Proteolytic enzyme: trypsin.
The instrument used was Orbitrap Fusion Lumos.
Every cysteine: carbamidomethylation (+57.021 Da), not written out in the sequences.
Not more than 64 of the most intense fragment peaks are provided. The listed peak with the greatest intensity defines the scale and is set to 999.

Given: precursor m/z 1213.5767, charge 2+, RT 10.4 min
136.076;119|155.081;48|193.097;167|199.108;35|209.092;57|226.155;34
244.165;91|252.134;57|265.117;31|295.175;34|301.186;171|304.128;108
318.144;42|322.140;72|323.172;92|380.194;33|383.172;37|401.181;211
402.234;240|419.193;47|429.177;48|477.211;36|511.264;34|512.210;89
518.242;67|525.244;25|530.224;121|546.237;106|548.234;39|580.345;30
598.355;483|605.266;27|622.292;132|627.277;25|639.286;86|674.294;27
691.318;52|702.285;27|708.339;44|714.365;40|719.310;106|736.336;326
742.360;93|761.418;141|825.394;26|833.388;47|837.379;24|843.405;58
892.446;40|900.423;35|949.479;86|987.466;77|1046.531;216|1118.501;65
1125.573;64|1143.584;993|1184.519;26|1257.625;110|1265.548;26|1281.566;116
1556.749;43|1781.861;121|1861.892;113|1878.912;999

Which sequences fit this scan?
EPGYTPPGAGNQNPPGMYPVTGPK
Assignment confidence: firm, 99%

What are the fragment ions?
244.165 y_2
301.186 y_3
402.234 y_4
598.355 y_6
761.418 y_7
949.479 y_9
1046.531 y_10
1143.584 y_11
1257.625 y_12
1556.749 y_15
1781.861 y_18
1878.912 y_19
548.234 b_5
226.155 y_2-H2O
580.345 y_6-H2O
1125.573 y_11-H2O
1861.892 y_19-NH3
209.092 b_2-H2O
429.177 b_4-H2O
530.224 b_5-H2O
627.277 b_6-H2O
1265.548 b_13-H2O
199.108 a_2
155.081 int(PG)
252.134 int(PPG)
265.117 int(YT)
304.128 int(GYT-H2O)
318.144 int(PGY)
322.140 int(GYT)
323.172 int(PPGA)
380.194 int(PPGAG)
383.172 int(PPGM)
419.193 int(PGYT)
525.244 int(PGAGNQ)
546.237 int(PPGMY)
136.076 imm. Y

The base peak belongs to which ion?
Ion y_19 is the peak at m/z 1878.912: the last 19 residues (PPGAGNQNPPGMYPVTGPK), charge 1+.

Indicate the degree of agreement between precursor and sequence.
The computed m/z is 1213.5759; the error is therefore +0.7 ppm.